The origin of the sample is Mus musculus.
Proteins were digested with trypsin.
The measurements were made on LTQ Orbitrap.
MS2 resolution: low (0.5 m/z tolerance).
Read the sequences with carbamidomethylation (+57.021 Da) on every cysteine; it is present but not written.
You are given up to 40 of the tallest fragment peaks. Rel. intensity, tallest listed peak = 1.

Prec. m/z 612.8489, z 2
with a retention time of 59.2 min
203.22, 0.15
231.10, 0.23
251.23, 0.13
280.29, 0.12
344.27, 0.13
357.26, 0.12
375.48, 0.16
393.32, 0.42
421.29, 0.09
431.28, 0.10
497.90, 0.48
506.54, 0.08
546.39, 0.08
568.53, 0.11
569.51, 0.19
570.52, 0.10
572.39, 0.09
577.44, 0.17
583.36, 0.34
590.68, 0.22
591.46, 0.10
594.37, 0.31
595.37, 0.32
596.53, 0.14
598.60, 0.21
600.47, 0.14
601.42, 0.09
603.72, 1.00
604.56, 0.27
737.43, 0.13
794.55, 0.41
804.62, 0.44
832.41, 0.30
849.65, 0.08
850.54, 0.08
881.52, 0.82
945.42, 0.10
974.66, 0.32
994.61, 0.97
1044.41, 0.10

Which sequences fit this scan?
MVLSGCAIIVR[Label:13C(6)], confident, 99%

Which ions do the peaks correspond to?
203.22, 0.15 a2
231.10, 0.23 b2
251.23, 0.13 unknown
280.29, 0.12 y2
344.27, 0.13 b3
357.26, 0.12 unknown
375.48, 0.16 unknown
393.32, 0.42 y3
421.29, 0.09 unknown
431.28, 0.10 b4
497.90, 0.48 y9^2
506.54, 0.08 y4
546.39, 0.08 unknown
568.53, 0.11 unknown
569.51, 0.19 unknown
570.52, 0.10 unknown
572.39, 0.09 unknown
577.44, 0.17 y5
583.36, 0.34 unknown
590.68, 0.22 unknown
591.46, 0.10 unknown
594.37, 0.31 unknown
595.37, 0.32 unknown
596.53, 0.14 unknown
598.60, 0.21 unknown
600.47, 0.14 unknown
601.42, 0.09 unknown
603.72, 1.00 prec-H2O^2
604.56, 0.27 unknown
737.43, 0.13 y6
794.55, 0.41 y7
804.62, 0.44 unknown
832.41, 0.30 b8
849.65, 0.08 unknown
850.54, 0.08 unknown
881.52, 0.82 y8
945.42, 0.10 b9
974.66, 0.32 unknown
994.61, 0.97 y9
1044.41, 0.10 unknown